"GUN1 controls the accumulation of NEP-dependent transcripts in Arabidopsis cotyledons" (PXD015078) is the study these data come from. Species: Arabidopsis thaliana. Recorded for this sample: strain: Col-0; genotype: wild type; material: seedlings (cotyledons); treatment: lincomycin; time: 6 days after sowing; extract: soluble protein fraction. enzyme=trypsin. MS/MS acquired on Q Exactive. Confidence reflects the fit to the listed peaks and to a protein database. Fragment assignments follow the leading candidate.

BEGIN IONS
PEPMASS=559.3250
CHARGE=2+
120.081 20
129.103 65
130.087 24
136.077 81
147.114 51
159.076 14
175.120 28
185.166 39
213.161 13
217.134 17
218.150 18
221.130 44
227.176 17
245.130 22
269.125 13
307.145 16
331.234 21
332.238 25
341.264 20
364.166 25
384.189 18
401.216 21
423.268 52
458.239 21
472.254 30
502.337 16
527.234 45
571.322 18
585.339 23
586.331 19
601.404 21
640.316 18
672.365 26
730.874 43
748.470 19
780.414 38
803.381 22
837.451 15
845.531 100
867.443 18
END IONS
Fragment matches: imm F 120.081, y1-H2O+ 129.103, y1-NH3+ 130.087, y1+ 147.114, b2+ 159.076, y7++ 423.268, internal NPFV 458.239, y4+ 502.337, internal PFVNL 571.322, y5+ 601.404, y6+ 748.470, y7+ 845.531
Ranked matches:
  ASNPFVNLKK (confidence 0.99)
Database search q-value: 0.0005 | Precursor neutral mass: 1116.635 Da